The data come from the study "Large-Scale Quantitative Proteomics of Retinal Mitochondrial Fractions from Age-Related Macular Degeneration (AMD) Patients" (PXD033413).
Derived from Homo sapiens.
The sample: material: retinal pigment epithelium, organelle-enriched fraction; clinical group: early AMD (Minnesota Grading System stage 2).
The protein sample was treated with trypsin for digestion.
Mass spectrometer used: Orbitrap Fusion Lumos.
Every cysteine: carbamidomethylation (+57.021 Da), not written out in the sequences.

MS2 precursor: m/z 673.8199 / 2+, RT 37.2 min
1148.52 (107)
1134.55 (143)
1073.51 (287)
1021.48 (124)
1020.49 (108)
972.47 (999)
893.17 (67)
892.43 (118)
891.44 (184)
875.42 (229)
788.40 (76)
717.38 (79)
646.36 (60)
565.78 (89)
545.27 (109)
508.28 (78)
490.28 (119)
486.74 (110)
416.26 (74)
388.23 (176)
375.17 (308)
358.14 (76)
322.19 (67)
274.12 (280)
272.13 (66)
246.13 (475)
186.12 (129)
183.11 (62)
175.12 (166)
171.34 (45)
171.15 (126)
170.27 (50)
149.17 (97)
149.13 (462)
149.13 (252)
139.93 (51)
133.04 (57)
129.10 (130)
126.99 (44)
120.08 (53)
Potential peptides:
1) CLTPSGAEDLQR (near certain)
Modified residues: only the fixed ones; Theoretical neutral mass: 1345.6296 Da; Precursor mass error: -3.2 ppm; Intensity explained: 47%; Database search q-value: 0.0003; Termini: one end was not made by the enzyme
Fragment assignments:
1148.52 (107) "n/a"
1134.55 (143) "n/a"
1073.51 (287) "y_10"
1021.48 (124) "n/a"
1020.49 (108) "n/a"
972.47 (999) "y_9"
893.17 (67) "n/a"
892.43 (118) "n/a"
891.44 (184) "n/a"
875.42 (229) "y_8"
788.40 (76) "n/a"
717.38 (79) "n/a"
646.36 (60) "n/a"
565.78 (89) "n/a"
545.27 (109) "n/a"
508.28 (78) "n/a"
490.28 (119) "n/a"
486.74 (110) "y_9++"
416.26 (74) "y_3"
388.23 (176) "n/a"
375.17 (308) "b_3"
358.14 (76) "n/a"
322.19 (67) "n/a"
274.12 (280) "b_2"
272.13 (66) "n/a"
246.13 (475) "a_2"
186.12 (129) "n/a"
183.11 (62) "n/a"
175.12 (166) "y_1"
171.34 (45) "n/a"
171.15 (126) "n/a"
170.27 (50) "n/a"
149.17 (97) "n/a"
149.13 (462) "n/a"
149.13 (252) "n/a"
139.93 (51) "n/a"
133.04 (57) "a_1"
129.10 (130) "n/a"
126.99 (44) "n/a"
120.08 (53) "n/a"